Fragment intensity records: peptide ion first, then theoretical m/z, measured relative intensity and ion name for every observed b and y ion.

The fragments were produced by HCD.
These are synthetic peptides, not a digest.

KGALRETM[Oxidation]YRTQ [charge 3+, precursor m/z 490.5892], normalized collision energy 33
147.076 [1101](y1) 248.124 [129](y2) 404.225 [126](y3) 452.239 [141](b8²⁺) 550.761 [107](y8²⁺) 567.289 [409](y4)
607.303 [884](y9²⁺) 611.822 [128](b10²⁺) 642.822 [1111](y10²⁺) 662.346 [236](b11²⁺) 671.333 [10000](y11²⁺) 714.324 [130](y5)
944.414 [101](y7)

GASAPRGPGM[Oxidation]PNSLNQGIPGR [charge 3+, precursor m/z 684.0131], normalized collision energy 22
129.066 [315](b2) 175.119 [240](y1) 216.098 [388](b3) 232.140 [199](y2) 287.135 [494](b4) 314.182 [88](y6²⁺)
329.193 [10000](y3) 371.204 [340](y7²⁺) 427.746 [170](y8²⁺) 442.277 [387](y4) 449.714 [1126](b10²⁺) 498.240 [95](b11²⁺)
499.299 [1923](y5) 540.289 [260](b6) 555.261 [774](b12²⁺) 576.810 [3296](y11²⁺) 597.310 [203](b7) 598.777 [880](b13²⁺)
627.357 [773](y6) 655.320 [859](b14²⁺) 712.341 [526](b15²⁺) 741.400 [2441](y7) 751.385 [266](b9) 755.875 [192](y15²⁺)
776.370 [1019](b16²⁺) 804.881 [1010](b17²⁺) 854.484 [561](y8) 861.423 [3418](b18²⁺) 882.452 [1825](y17²⁺) 898.420 [2252](b10)
909.949 [175](b19²⁺) 917.971 [1937](y18²⁺) 941.516 [639](y9) 961.487 [674](y19²⁺) 1055.559 [126](y10) 1109.516 [143](b12)
1152.612 [475](y11) 1309.632 [179](b14)

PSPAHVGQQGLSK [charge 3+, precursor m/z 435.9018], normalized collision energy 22
147.113 [278](y1) 185.092 [2634](b2) 234.145 [383](y2) 245.624 [1165](b5²⁺) 266.658 [28](y5²⁺) 295.158 [877](b6²⁺)
323.669 [358](b7²⁺) 330.687 [67](y6²⁺) 347.229 [39](y3) 353.182 [140](b4) 387.698 [164](b8²⁺) 404.250 [214](y4)
408.732 [1110](y8²⁺) 451.728 [119](b9²⁺) 477.262 [750](y9²⁺) 480.238 [302](b10²⁺) 490.241 [1123](b5) 512.780 [319](y10²⁺)
532.309 [203](y5) 536.780 [215](b11²⁺) 561.307 [10000](y11²⁺) 580.296 [224](b12²⁺) 589.309 [191](b6) 604.823 [3921](y12²⁺)
646.331 [38](b7) 660.367 [177](y6) 717.389 [1456](y7) 816.457 [409](y8) 953.516 [44](y9) 959.469 [32](b10)
1024.553 [33](y10)

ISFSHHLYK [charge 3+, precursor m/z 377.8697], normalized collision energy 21
147.113 [349](y1) 201.123 [504](b2) 280.663 [159](y4²⁺) 286.645 [12](b5²⁺) 310.176 [368](y2) 349.193 [297](y5²⁺)
355.174 [41](b6²⁺) 392.709 [752](y6²⁺) 411.716 [19](b7²⁺) 423.260 [176](y3) 435.224 [5](b4) 466.243 [2996](y7²⁺)
493.248 [25](b8²⁺) 509.759 [10000](y8²⁺) 560.319 [325](y4) 572.283 [16](b5) 697.378 [189](y5) 709.342 [237](b6)
784.410 [469](y6) 822.426 [7](b7) 931.478 [6](y7)

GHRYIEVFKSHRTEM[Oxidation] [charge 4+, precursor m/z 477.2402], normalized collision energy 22
166.053 [8940](y1) 176.098 [526](b3²⁺) 195.088 [2101](b2) 257.630 [1099](b4²⁺) 314.172 [8008](b5²⁺) 345.155 [779](y5²⁺)
378.693 [6377](b6²⁺) 384.194 [804](y9³⁺) 388.671 [3320](y6²⁺) 427.208 [1693](y10³⁺) 428.227 [2837](b7²⁺) 452.239 [1187](b11³⁺)
464.903 [953](y11³⁺) 504.272 [925](b12³⁺) 514.252 [1324](b4) 526.253 [4241](y8²⁺) 552.245 [864](y4) 565.809 [960](b9²⁺)
571.291 [7710](y13³⁺) 575.787 [5923](y9²⁺) 580.969 [4365](b14³⁺) 616.977 [581](y14³⁺) 627.336 [1080](b5) 640.309 [10000](y10²⁺)
696.851 [843](y11²⁺) 756.379 [1029](b6) 776.336 [1180](y6) 855.447 [568](b7) 1002.516 [524](b8)

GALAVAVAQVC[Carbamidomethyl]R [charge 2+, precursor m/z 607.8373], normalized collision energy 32
129.066 [187](b2) 175.119 [906](y1) 242.150 [5869](b3) 313.187 [4277](b4) 335.150 [800](y2) 366.695 [61](y6²⁺)
412.255 [1289](b5) 434.218 [684](y3) 483.293 [1112](b6) 562.277 [1801](y4) 582.361 [207](b7) 633.314 [4832](y5)
732.382 [4690](y6) 803.419 [10000](y7) 902.488 [4412](y8) 973.525 [2141](y9) 1086.609 [123](y10)

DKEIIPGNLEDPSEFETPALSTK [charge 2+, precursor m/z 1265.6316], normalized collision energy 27
147.113 [111](y1) 244.129 [569](b2) 248.160 [324](y2) 335.193 [985](y3) 373.172 [1259](b3) 448.277 [430](y4)
486.256 [4036](b4) 519.314 [132](y5) 599.340 [10000](b5) 616.366 [2996](y6) 696.393 [365](b6) 717.414 [1127](y7)
753.414 [195](b7) 846.457 [371](y8) 867.457 [481](b8) 957.952 [200](b17²⁺) 966.465 [3398](y18²⁺) 980.541 [516](b9)
993.525 [591](y9) 1023.007 [1120](y19²⁺) 1079.549 [79](y20²⁺) 1098.539 [94](b20²⁺) 1109.584 [682](b10) 1122.568 [138](y10)
1142.055 [75](b21²⁺) 1144.071 [77](y21²⁺) 1208.118 [641](y22²⁺) 1209.600 [100](y11) 1224.611 [3269](b11) 1306.652 [5127](y12)
1421.679 [801](y13) 1537.738 [164](b14) 1550.722 [495](y14) 1663.806 [300](y15) 1684.807 [147](b15) 1777.849 [113](y16)
1813.849 [223](b16) 1834.870 [259](y17) 1914.897 [692](b17) 1931.923 [5215](y18)

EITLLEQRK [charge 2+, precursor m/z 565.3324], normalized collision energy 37
147.113 [512](y1) 243.134 [2651](b2) 280.661 [87](y4²⁺) 303.214 [467](y2) 337.203 [1007](y5²⁺) 344.182 [1538](b3)
393.745 [972](y6²⁺) 431.272 [4221](y3) 444.269 [1323](y7²⁺) 457.266 [446](b4) 500.811 [207](y8²⁺) 560.315 [5781](y4)
673.399 [10000](y5) 786.483 [4333](y6) 887.531 [9194](y7) 983.552 [73](b8) 1000.615 [199](y8)

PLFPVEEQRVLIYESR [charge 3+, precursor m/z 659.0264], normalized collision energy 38
175.119 [2649](y1) 211.144 [9360](b2) 262.151 [5522](y2) 358.213 [667](b3) 391.194 [254](y3) 554.257 [924](y4)
582.330 [1854](y9²⁺) 646.852 [1137](y10²⁺) 667.341 [694](y5) 711.373 [1519](y11²⁺) 760.907 [1718](y12²⁺) 780.425 [884](y6)
809.433 [10000](y13²⁺) 879.493 [798](y7) 882.968 [5601](y14²⁺) 939.510 [1610](y15²⁺)

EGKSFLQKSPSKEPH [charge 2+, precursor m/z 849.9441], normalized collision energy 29
156.077 [2095](y1) 253.130 [10000](y2) 315.166 [325](b3) 382.172 [817](y3) 402.198 [573](b4) 549.267 [587](b5)
597.299 [234](y5) 649.349 [227](y11²⁺) 662.351 [957](b6) 692.865 [745](y12²⁺) 694.352 [1956](y6) 723.883 [573](b13²⁺)
756.912 [585](y13²⁺) 772.409 [1449](b14²⁺) 781.384 [2510](y7) 785.423 [816](y14²⁺) 790.409 [725](b7) 909.479 [1257](y8)
918.504 [934](b8) 1005.536 [1213](b9) 1037.537 [753](y9) 1150.621 [795](y10) 1297.690 [451](y11) 1317.716 [734](b12)
1384.722 [723](y12) 1446.759 [3521](b13)

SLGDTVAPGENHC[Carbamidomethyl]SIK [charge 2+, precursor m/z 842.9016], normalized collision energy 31
147.113 [286](y1) 201.123 [835](b2) 258.145 [300](b3) 260.197 [65](y2) 347.229 [176](y3) 373.172 [1089](b4)
474.219 [810](b5) 507.260 [426](y4) 521.243 [1118](y9²⁺) 556.761 [800](y10²⁺) 573.288 [735](b6) 644.318 [1022](y5)
644.325 [1022](b7) 656.819 [252](y12²⁺) 714.333 [78](y13²⁺) 742.844 [479](y14²⁺) 758.361 [355](y6) 887.404 [65](y7)
944.425 [661](y8) 1041.478 [10000](y9) 1041.485 [10000](b11) 1112.515 [4954](y10) 1211.584 [846](y11) 1312.631 [338](y12)
1484.680 [315](y14) 1538.690 [87](b15)